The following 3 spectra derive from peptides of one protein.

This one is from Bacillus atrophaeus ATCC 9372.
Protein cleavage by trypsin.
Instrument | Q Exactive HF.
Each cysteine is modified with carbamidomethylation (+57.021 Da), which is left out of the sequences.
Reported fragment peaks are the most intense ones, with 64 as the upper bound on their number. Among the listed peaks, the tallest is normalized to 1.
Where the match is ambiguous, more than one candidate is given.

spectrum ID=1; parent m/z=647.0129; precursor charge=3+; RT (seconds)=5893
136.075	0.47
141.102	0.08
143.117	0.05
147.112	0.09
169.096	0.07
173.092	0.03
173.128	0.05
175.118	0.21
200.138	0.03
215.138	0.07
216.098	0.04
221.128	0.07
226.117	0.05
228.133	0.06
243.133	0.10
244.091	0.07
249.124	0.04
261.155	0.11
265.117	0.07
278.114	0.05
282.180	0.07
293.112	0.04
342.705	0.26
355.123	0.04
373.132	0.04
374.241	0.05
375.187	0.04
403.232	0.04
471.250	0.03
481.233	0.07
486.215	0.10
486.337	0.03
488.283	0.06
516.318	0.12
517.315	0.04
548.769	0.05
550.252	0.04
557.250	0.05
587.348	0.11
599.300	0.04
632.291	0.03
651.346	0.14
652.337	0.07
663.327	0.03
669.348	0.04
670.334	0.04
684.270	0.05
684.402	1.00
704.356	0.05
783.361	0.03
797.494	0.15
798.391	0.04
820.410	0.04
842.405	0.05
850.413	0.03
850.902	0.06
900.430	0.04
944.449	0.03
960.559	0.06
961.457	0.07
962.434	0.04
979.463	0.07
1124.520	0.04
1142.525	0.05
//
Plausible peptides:
1) YEKELSQTYLPALLDR: very strong, 99%
Annotated peaks: immonium Y 136.075, int. PA-CO 141.102, int. PA 169.096, y(1) 175.118, int. EL-CO 215.138, int. SQ 216.098, int. EL 243.133, a(2) 265.117, int. LPA 282.180, b(2) 293.112, y(6) 2+ 342.705, y(3) 403.232, b(8)-H2O 2+ 481.233, y(4) 516.318, b(4) 550.252, y(5) 587.348, b(5) 663.327, y(6) 684.402, y(7) 797.494, y(8) 960.559, b(8)-H2O 961.457, b(8)-NH3 962.434, b(8) 979.463, b(9)-H2O 1124.520, b(9) 1142.525

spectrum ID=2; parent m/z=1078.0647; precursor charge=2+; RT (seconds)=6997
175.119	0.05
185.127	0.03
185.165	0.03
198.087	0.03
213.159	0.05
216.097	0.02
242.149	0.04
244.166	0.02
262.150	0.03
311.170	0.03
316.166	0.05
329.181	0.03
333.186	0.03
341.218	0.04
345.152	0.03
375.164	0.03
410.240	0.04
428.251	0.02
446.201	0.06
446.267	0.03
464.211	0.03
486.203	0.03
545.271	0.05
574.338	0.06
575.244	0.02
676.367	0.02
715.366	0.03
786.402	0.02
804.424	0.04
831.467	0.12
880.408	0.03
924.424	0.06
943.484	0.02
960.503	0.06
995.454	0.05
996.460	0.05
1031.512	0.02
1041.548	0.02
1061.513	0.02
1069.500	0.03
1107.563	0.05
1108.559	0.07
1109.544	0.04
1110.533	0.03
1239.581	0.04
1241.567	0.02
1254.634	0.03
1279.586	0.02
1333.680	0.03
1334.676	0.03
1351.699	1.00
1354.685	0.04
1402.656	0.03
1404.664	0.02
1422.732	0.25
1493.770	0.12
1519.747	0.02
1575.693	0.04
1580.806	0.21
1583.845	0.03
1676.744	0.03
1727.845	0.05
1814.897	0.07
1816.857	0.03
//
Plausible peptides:
1) VLQSFSAAPFFEGTVGALASR: very strong, 99%
Annotated peaks: y(1) 175.119, int. AL 185.127, a(2) 185.165, int. QS-H2O 198.087, b(2) 213.159, int. QS 216.097, int. LQ 242.149, y(2) 262.150, int. LQS-H2O 311.170, y(3)-NH3 316.166, int. LQS 329.181, y(3) 333.186, b(3) 341.218, b(4)-H2O 410.240, b(4) 428.251, y(4) 446.267, y(6) 574.338, b(7)-H2O 715.366, b(8)-H2O 786.402, b(8) 804.424, y(9) 831.467, y(10)-NH3 943.484, y(10) 960.503, b(10)-NH3 1031.512, y(11) 1107.563, y(11) iso1 1108.559, y(12) 1254.634, y(13)-H2O 1333.680, y(13)-NH3 1334.676, y(13) 1351.699, y(14) 1422.732, y(15) 1493.770, y(16) 1580.806, y(17) 1727.845, y(18) 1814.897

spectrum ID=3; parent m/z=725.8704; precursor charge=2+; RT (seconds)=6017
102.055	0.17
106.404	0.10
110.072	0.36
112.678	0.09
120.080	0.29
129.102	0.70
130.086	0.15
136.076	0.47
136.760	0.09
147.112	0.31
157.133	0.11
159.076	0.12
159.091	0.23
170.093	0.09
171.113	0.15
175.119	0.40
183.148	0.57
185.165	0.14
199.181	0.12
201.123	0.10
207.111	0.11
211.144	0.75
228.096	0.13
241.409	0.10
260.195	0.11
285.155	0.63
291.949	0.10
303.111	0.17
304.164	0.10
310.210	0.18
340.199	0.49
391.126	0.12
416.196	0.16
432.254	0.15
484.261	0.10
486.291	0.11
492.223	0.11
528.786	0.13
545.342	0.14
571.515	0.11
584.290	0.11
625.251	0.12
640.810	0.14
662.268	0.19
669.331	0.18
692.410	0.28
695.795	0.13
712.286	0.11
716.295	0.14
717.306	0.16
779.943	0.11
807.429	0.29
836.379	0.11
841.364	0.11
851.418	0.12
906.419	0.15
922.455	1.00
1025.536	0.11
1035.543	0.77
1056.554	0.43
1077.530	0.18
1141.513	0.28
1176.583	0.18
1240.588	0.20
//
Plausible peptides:
1) LGNMIDDFLKER: very strong, 99%
Annotated peaks: immonium E 102.055, immonium F 120.080, b(2) 171.113, y(1) 175.119, b(3) 285.155, int. GNM 303.111, y(2) 304.164, b(4) 416.196, y(3) 432.254, y(4) 545.342, y(10) 2+ 640.810, y(11) 2+ 669.331, y(5) 692.410, y(6) 807.429, b(8) 906.419, y(7) 922.455, y(8) 1035.543

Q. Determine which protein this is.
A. DUF445 family protein (BATR1942_02515, A0ABM5LUG1).

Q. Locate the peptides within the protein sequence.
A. LGNMIDDFLKER (186-197), VLQSFSAAPFFEGTVGALASR (270-290), YEKELSQTYLPALLDR (291-306).

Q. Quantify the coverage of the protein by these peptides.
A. 49 of 377 amino acid residues (13%).